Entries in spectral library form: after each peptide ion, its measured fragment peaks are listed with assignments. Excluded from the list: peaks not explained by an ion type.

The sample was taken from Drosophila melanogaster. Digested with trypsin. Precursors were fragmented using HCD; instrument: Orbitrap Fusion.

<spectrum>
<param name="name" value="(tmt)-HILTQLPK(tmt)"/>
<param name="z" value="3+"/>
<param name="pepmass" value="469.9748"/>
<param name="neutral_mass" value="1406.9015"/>
<mz>212.10 230.11 230.17 237.17 240.66 297.20 338.72 339.23 343.20 347.73 367.23 376.28 402.75 411.76 452.32 473.33 480.31 565.40 586.41 593.40 666.45 676.43 694.44 697.44 714.47 794.51 804.49 822.50</mz>
<intensity>1.1 5.5 20.6 14.2 3.8 5.8 19.3 4.8 1.1 3.0 46.2 34.0 2.5 2.3 4.9 100.0 44.7 1.7 6.0 19.7 1.2 18.1 11.0 2.1 1.0 2.2 3.5 8.9</intensity>
<ann>"internal TQ-H2O" "internal TQ" "cleaved tag" "y2++" "b2++" "b3++" "b4-H2O++" "a1" "internal LTQ" "b4++" "b1" "y1" "b5-H2O++" "b5++" "a2" "y2" "b2" "a3" "y3" "b3" "a4" "b4-H2O" "b4" "y4-NH3" "y4" "a5" "b5-H2O" "b5"</ann>
</spectrum>
Match probability: 0.99

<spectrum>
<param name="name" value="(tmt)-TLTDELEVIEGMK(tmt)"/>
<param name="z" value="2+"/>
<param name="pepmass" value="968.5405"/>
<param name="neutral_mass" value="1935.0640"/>
<mz>230.17 243.13 303.22 331.22 346.12 376.28 416.31 426.29 444.30 459.21 487.20 507.32 517.35 545.35 564.34 642.37 660.38 675.37 693.38 761.42 789.42 806.46 874.51 902.50 905.53 959.53 1003.55 1013.54 1016.57 1031.55 1034.58 1102.62 1112.60 1130.61 1147.66 1243.70 1258.69 1276.70 1372.74 1391.73 1429.76 1492.78 1605.86</mz>
<intensity>100.0 4.4 18.3 53.5 3.8 50.4 12.2 4.5 33.4 4.8 3.1 18.2 4.9 19.8 78.8 5.4 87.7 7.7 51.6 12.8 62.7 45.6 9.5 37.3 29.6 12.7 13.1 5.8 4.4 92.7 20.0 6.6 4.1 51.4 13.4 20.2 4.7 16.4 13.1 8.3 6.7 8.1 4.8</intensity>
<ann>"cleaved tag" "internal EL" "a1" "b1" "internal TDE" "y1" "a2" "b2-H2O" "b2" "internal LTDE" "internal DELE" "y2" "a3" "b3" "y3" "b4-H2O" "b4" "y4-H2O" "y4" "a5" "b5" "y5" "a6" "b6" "y6" "p-H2O++" "a7" "b7-H2O" "y7-H2O" "b7" "y7" "a8" "b8-H2O" "b8" "y8" "b9" "y9-H2O" "y9" "b10" "y10" "b11" "y11" "y12"</ann>
</spectrum>
Match probability: 0.99